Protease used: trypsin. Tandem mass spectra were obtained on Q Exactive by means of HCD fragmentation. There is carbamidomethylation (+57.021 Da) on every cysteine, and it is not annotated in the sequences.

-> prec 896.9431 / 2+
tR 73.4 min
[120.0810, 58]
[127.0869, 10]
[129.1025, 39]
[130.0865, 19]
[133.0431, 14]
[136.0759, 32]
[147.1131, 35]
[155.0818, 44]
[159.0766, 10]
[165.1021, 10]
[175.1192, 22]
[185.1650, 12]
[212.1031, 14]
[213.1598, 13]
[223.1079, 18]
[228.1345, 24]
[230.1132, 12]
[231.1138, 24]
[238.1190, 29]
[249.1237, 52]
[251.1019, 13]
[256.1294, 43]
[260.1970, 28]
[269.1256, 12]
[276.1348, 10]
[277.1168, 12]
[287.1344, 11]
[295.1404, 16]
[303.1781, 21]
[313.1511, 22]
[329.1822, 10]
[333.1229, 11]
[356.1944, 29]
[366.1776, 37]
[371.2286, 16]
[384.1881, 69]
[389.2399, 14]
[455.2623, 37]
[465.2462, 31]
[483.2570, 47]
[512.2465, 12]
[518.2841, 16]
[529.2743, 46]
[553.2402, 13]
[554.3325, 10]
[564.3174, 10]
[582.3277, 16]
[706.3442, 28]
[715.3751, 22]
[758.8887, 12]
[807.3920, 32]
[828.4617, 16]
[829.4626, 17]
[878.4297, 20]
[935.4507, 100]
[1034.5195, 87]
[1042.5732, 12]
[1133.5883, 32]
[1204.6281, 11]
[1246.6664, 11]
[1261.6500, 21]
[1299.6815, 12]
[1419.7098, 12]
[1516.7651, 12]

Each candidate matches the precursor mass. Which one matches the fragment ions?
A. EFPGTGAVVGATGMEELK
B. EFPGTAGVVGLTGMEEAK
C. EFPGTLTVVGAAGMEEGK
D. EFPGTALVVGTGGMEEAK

Final answer: A, EFPGTGAVVGATGMEELK.

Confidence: near certain
Peak assignments: 935.4507 y9, 1034.5195 y10, 384.1881 PGTGA internal, 120.0810 Imm-F, 249.1237 a2, 483.2570 PGTGAV internal, 256.1294 PGT internal, 129.1025 y1-H2O, 147.1131 y1, 807.3920 y7, 1133.5883 y11, 238.1190 PGT-H2O internal, 706.3442 y6, 260.1970 y2, 228.1345 GAV internal, 313.1511 PGTG internal, 1261.6500 y13, 878.4297 y8, 130.0865 y1-NH3, 371.2286 y3-H2O, 518.2841 y4, 389.2399 y3, 212.1031 TGA-H2O internal, 758.8887 y16^2, 1516.7651 y16, 230.1132 TGA internal, 1419.7098 y15, 277.1168 b2, 287.1344 GTGA internal, 1204.6281 y12, 329.1822 TGAV internal